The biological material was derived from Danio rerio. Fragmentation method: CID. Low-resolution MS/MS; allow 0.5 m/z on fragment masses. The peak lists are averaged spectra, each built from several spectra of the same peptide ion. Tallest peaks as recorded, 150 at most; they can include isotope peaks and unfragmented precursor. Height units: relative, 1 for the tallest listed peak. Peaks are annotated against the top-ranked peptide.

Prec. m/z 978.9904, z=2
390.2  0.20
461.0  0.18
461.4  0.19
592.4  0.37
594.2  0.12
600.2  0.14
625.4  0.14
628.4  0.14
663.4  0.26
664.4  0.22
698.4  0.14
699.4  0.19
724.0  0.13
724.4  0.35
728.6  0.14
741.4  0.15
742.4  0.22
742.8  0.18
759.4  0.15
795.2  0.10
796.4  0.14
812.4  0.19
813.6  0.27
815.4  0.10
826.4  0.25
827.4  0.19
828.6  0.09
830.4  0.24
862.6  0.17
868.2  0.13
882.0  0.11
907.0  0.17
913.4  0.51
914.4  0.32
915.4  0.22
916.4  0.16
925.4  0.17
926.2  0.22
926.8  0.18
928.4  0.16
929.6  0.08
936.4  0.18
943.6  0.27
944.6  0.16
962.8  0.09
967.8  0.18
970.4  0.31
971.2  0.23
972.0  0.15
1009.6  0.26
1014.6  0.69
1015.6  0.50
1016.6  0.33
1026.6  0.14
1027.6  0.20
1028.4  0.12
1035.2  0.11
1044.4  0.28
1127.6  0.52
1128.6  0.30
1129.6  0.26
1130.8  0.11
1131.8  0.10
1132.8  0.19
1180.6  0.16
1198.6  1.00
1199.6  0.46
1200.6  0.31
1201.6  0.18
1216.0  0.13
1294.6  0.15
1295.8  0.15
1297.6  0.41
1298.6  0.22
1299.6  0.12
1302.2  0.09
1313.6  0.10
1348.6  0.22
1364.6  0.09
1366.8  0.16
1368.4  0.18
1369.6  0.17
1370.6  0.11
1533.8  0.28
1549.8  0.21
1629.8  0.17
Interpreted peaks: y_4 at 390.2, y_5 at 461.4, y_6 at 592.4, y_7 at 663.4, b_7-H2O at 741.4, b_7-NH3 at 742.4, b_7 at 759.4, b_8-H2O at 812.4, y_8 at 826.4, b_8 at 830.4, y_9 at 913.4, y_9+i at 914.4, b_9 at 943.6, b_9+i at 944.6, p-H2O²⁺ at 970.4, y_10 at 1014.6, y_10+i at 1015.6, b_10-H2O at 1026.6, b_10-NH3 at 1027.6, b_10-NH3+i at 1028.4, b_10 at 1044.4, y_11 at 1127.6, y_11+i at 1128.6, y_12-H2O at 1180.6, y_12 at 1198.6, y_12+i at 1199.6, b_12 at 1294.6, y_13 at 1297.6, y_13+i at 1298.6, b_15-H2O at 1549.8
Candidate peptides:
1. LTNPYAVALTSYAMAGADK (confidence 0.99)
Modified residues: none
Formula: C87H137N21O28S
Theoretical neutral mass: 1955.9663 Da
Matched intensity: 49%
Bonds covered: 10 of 18